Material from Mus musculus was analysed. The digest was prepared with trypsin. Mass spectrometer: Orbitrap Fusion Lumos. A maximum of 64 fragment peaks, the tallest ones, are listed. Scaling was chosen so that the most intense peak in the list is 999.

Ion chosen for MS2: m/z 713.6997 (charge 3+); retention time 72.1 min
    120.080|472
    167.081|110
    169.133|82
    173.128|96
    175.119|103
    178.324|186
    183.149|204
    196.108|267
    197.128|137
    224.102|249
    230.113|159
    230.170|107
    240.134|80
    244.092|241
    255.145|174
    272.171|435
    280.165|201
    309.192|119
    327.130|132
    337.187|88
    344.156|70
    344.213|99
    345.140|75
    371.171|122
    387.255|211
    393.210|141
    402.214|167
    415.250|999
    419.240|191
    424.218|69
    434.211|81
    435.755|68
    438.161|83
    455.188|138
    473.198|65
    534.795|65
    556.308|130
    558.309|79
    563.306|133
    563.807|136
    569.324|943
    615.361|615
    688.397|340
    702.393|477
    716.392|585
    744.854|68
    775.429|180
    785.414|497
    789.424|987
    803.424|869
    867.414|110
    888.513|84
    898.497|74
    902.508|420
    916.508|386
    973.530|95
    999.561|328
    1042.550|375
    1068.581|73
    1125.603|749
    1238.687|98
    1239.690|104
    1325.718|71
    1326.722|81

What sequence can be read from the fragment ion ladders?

Since the precursor at m/z 713.6997 has charge 3+, its neutral mass is 2138.077 Da.

Take water plus a proton (19.018) as the start and read the y series from the C-terminus:
y1 175.119: +156.101 = R
y2 272.171: +97.052 = P
y3 419.240: +147.069 = F
y5 615.361: +196.121 = maybe P + V; order not shown
y6 702.393: +87.032 = S
y7 789.424: +87.031 = S
y8 902.508: +113.084 = L/I
y9 999.561: +97.053 = P
Step from the last y ion to MH+: 1139.52 = a gap, not read here

From the N-terminus, the b series, with one proton (1.007) as its origin:
b? 344.213: +343.206 = perhaps N, or G + G, after taking off the terminal +229.16
b? 415.250: +71.037 = A
b? 569.324: +154.074 = maybe G + P; order not shown
b? 716.392: +147.068 = F
b? 803.424: +87.032 = S
b? 916.508: +113.084 = L/I
b? 973.530: +57.022 = G

b 973.530 plus y 999.561 differs from the neutral mass plus two protons by 167.00 = S(+79.97)

From these steps alone: [343.206]A[154.074]FSLGS(ph)PLSS[196.121]FPR. Mass does not tell L from I, so L stands for either.

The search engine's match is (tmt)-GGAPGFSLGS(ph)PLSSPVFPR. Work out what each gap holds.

343.206: (tmt)-GG, 343.206 by calculation
154.074: PG, 154.074 by calculation
196.121: PV, 196.121 by calculation
The peptide's calculated mass is 2138.076 Da.

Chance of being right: 99%
Marked peaks: 175.12 y1 +R | 272.17 y2 +P | 419.24 y3 +F | 615.36 y5 +PV | 702.39 y6 +S | 789.42 y7 +S | 902.51 y8 +L | 999.56 y9 +P | 344.21 b2 +(tmt)-GG | 415.25 b3 +A | 569.32 b5 +PG | 716.39 b6 +F | 803.42 b7 +S | 916.51 b8 +L | 973.53 b9 +G | 255.15 y2-NH3 | 402.21 y3-NH3 | 1068.58 y10-H3PO4 | 534.80 y10-H3PO4(2+) | 1125.60 y11-H3PO4 | 563.31 y11-H3PO4(2+) | 1238.69 y12-H3PO4 | 1325.72 y13-H3PO4 | 785.41 b7-H2O | 898.50 b8-H2O | 1042.55 b10-H3PO4 | 387.26 a3 | 688.40 a6 | 775.43 a7 | 888.51 a8 | 169.13 int PV-CO | 197.13 int PV | 120.08 Imm-F | 230.17 cleaved tag | 563.81 y11-H3PO4(2+) iso1 | 1239.69 y12-H3PO4 iso1 | 1326.72 y13-H3PO4 iso1